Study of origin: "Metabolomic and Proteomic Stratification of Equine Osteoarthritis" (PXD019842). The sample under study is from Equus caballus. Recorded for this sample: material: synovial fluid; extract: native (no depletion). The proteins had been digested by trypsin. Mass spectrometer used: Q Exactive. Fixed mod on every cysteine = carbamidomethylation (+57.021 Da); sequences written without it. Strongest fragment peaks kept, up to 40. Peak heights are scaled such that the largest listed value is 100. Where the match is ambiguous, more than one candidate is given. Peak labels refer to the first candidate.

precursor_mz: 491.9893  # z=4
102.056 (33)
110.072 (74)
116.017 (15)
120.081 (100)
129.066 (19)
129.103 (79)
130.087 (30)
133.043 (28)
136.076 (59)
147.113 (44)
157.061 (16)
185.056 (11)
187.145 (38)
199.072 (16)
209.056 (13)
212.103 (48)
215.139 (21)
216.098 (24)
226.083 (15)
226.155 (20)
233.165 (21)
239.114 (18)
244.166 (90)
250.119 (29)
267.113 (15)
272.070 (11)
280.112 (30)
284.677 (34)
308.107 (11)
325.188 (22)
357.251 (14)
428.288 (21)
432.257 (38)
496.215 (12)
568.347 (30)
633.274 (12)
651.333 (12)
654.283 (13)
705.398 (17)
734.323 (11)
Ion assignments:
147.113: y1
244.166: y2
357.251: y3
568.347: y5
284.677: y5^2
651.333: y11^2
129.103: y1-H2O
130.087: y1-NH3
226.155: y2-H2O
226.083: b2-H2O
216.098: a2
187.145: internal LT-CO
212.103: internal PN
215.139: internal LT
239.114: internal TH
280.112: internal CF-CO
308.107: internal CF
325.188: internal PNL
496.215: internal HKDD
102.056: immonium E
110.072: immonium H
120.081: immonium F
133.043: immonium C(cam)
What it could be:
* NECFLTHKDDHPNLPK 90%
Mods: only the fixed ones
Chemical formula: C85H129N25O27S
Calculated mass: 1963.9210 Da
Cleavages seen: 5 of 15
Observed mass: 1963.928 Da
Order taken from the database: N1-L5, T6-H11, P12-N13